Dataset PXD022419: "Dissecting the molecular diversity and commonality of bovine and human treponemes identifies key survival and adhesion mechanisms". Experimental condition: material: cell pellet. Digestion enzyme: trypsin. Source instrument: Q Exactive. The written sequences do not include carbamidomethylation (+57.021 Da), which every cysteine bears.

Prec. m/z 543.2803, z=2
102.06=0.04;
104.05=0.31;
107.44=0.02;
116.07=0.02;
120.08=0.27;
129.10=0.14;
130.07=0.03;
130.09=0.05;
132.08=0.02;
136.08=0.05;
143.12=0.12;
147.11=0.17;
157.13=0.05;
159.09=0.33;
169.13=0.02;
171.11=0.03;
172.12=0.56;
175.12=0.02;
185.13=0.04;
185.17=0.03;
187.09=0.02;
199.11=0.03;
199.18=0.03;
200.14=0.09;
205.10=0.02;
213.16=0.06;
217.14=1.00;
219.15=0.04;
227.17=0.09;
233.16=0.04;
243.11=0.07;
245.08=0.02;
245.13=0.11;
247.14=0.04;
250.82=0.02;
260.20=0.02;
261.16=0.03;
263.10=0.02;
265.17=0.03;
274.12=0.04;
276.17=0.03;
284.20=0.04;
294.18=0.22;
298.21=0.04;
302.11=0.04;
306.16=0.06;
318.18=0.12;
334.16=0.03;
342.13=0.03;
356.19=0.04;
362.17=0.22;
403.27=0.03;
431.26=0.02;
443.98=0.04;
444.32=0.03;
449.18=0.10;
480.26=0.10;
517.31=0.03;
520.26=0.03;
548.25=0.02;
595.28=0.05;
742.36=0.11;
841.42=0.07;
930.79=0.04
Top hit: MIVFDWFK (near certain)
Modified residues: none; Molecular formula: C55H76N10O11S; Monoisotopic mass: 1084.5416 Da; Intensity explained: 65%; Backbone bonds with an ion: 6 of 7; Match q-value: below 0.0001; From protein: CstA N-terminal domain-containing protein (HMPREF9195_01249, A0AA87NMK2); Residues: 352-359; Residues the ladder does not order: M1-I2
What each peak is:
immonium M	104.05
immonium F	120.08
y1-H2O	129.10
y1-NH3	130.09
y1	147.11
immonium W	159.09
IV-CO internal	185.17
IV internal	213.16
a2	217.14
VF-CO internal	219.15
b2	245.13
VF internal	247.14
FD internal	263.10
DW-CO internal	274.12
y2-H2O	276.17
y2	294.18
DW internal	302.11
WF-CO internal	306.16
WF internal	334.16
VFD internal	362.17
FDW internal	449.18
y3	480.26
VFDW internal	548.25
y4	595.28
y5	742.36
y6	841.42